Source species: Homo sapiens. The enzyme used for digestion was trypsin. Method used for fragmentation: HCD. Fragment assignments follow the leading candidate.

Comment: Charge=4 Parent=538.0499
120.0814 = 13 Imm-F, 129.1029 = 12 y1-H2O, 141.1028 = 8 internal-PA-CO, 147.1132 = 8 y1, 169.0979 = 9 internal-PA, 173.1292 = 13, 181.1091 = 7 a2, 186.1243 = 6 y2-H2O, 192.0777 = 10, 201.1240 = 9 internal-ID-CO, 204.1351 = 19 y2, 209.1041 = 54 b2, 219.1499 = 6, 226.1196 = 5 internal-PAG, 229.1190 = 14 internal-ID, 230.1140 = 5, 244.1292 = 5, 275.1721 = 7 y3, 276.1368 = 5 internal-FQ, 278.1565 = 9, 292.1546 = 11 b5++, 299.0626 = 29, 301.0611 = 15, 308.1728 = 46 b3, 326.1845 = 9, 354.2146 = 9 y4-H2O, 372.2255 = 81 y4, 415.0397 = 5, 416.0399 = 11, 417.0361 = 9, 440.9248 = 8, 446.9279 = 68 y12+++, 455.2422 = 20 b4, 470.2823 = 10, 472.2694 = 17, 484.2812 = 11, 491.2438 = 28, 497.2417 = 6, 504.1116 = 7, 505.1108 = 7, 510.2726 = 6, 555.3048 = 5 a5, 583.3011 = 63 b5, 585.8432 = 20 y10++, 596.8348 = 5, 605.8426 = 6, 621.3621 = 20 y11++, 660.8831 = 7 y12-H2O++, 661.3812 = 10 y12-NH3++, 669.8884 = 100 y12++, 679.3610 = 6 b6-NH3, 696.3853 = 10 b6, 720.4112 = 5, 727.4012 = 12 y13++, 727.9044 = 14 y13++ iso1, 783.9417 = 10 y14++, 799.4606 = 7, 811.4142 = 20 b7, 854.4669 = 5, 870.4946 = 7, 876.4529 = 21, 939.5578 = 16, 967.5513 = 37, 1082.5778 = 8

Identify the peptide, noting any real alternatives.
AHVFQIDPATKRNWIPAGK, 99%

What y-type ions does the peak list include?
y1, y2, y3, y4, y10, y11, y12, y13 and y14.

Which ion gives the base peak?
m/z 669.8884 is identified as y12++, representing the last 12 residues (PATKRNWIPAGK), charge 2+.